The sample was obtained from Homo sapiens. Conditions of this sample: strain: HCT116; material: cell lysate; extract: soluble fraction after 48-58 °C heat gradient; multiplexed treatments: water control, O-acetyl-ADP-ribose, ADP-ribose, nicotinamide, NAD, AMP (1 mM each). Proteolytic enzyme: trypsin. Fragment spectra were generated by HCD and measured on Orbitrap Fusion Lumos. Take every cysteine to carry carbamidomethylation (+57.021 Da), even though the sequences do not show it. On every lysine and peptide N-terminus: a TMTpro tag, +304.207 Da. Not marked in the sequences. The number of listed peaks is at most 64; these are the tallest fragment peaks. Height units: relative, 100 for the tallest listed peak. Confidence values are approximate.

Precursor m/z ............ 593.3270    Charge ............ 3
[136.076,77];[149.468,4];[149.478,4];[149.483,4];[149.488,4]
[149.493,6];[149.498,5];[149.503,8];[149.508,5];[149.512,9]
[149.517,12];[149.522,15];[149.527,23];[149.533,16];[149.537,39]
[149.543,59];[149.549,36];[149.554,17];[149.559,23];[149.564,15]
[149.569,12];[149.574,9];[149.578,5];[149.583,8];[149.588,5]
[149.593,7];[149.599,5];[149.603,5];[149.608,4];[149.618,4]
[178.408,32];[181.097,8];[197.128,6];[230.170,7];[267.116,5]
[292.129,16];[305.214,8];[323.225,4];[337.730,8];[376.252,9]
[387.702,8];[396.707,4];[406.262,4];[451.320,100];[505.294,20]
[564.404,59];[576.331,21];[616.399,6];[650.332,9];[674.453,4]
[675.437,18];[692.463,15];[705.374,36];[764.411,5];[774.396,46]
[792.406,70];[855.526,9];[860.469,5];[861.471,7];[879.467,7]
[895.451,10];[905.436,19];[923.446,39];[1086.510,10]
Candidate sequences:
1) AEAESMYQIK, 99%
Elemental formula: C66[13C]14H130N14[15N]4O24S
Calculated monoisotopic mass: 1776.9577 Da
Error: +0.8 ppm
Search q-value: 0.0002
From protein: Keratin, type II cytoskeletal 8 (KRT8, P05787)
Protein's organism: Homo sapiens
Neutral mass: 1776.959 Da
Residues the ladder does not order: none
Peak annotations: [(136.076, "immonium Y"), (292.129, "internal-YQ"), (305.214, "whole tag"), (376.252, "b1"), (451.320, "y1"), (505.294, "b2"), (564.404, "y2"), (576.331, "b3"), (674.453, "y3-H2O"), (675.437, "y3-NH3"), (692.463, "y3"), (705.374, "b4"), (764.411, "a5"), (774.396, "b5-H2O"), (792.406, "b5"), (855.526, "y4"), (895.451, "a6"), (905.436, "b6-H2O"), (923.446, "b6"), (1086.510, "b7")]